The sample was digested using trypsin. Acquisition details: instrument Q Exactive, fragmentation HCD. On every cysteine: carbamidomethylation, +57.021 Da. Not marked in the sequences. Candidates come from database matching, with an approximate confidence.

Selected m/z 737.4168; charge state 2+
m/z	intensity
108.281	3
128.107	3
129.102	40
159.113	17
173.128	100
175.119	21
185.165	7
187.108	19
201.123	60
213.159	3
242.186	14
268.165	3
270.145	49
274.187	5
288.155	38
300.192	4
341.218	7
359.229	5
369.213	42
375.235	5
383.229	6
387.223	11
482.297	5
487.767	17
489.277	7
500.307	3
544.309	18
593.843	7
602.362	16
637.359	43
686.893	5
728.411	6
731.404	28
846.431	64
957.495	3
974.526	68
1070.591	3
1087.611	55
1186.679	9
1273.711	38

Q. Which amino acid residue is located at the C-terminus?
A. Arginine (R).

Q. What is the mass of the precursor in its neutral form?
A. 1472.819 Da, calculated as (m/z − 1.00728) × 2.

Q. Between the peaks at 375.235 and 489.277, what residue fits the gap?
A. The separation is 114.042, consistent with asparagine (N) at residue mass 114.043.

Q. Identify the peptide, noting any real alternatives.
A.
1. TVSVLKDELNTVR - 0.99

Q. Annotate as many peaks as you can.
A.
a2	173.128
y8	974.526
y7	846.431
b2	201.123
y9	1087.611
b3-H2O	270.145
y11^2	637.359
b4-H2O	369.213
b3	288.155
y11	1273.711
y6	731.404
y1	175.119
int VS	187.108
y9^2	544.309
int VS-CO	159.113
y8^2	487.767
y5	602.362
int LK	242.186
b4	387.223
y10	1186.679
y10^2	593.843
y4	489.277
int VL-CO	185.165
precursor-H2O^2	728.411
y3	375.235
y12^2	686.893
b5-H2O	482.297
a4	359.229
y2	274.187
int SVL	300.192
b5	500.307
int VL	213.159
y8-NH3	957.495
y9-NH3	1070.591

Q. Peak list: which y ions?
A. y1, y2, y3, y4, y5, y6, y7, y8, y9, y10, y11 and y12.

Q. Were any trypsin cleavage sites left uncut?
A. The count is 1, after K6.

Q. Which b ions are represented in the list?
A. b2, b3, b4 and b5.